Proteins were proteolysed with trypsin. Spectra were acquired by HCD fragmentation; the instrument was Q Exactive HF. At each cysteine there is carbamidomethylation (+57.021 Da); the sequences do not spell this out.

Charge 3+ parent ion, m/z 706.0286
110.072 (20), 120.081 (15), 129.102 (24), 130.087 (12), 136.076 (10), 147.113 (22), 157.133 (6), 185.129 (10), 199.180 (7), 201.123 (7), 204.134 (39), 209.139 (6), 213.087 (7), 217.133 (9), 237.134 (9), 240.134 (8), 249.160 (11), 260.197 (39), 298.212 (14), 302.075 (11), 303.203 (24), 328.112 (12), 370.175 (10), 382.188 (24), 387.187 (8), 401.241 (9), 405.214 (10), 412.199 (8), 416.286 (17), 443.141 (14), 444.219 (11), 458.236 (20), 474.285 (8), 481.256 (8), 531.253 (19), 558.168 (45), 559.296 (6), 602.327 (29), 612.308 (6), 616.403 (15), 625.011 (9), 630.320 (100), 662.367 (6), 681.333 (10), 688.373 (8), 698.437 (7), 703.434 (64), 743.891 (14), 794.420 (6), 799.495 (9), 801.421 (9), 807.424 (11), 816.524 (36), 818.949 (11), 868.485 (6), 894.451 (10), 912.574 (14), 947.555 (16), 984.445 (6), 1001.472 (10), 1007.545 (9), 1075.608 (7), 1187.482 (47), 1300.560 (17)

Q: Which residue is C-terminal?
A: K (lysine).

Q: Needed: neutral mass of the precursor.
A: Applying (m/z − 1.00728) × 3 yields 2115.064 Da.

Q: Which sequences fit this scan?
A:
* RTADSVPDDDDLLSSILVGK 0.99

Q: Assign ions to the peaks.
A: 129.102 is y1-18, 130.087 is y1-17, 147.113 is y1, 201.123 is int(LS), 204.134 is y2, 213.087 is int(PD), 303.203 is y3, 328.112 is int(PDD), 401.241 is int(LLSS), 416.286 is y4, 443.141 is int(PDDD), 444.219 is b4, 531.253 is b5, 558.168 is int(PDDDD), 602.327 is a6, 612.308 is b6-18, 616.403 is y6, 630.320 is b6, 703.434 is y7, 743.891 is y14(2+), 799.495 is y8-17, 816.524 is y8, 894.451 is y17(2+), 912.574 is y9-17, 1187.482 is b11, 1300.560 is b12

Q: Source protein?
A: Sister chromatid cohesion 1 protein 4 (SYN4, Q8W1Y0), residues 509 to 528; number of other genes with the same peptide: 4.

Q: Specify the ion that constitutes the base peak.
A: At m/z 630.320: b6, corresponding to the first 6 residues (RTADSV), charge 1+.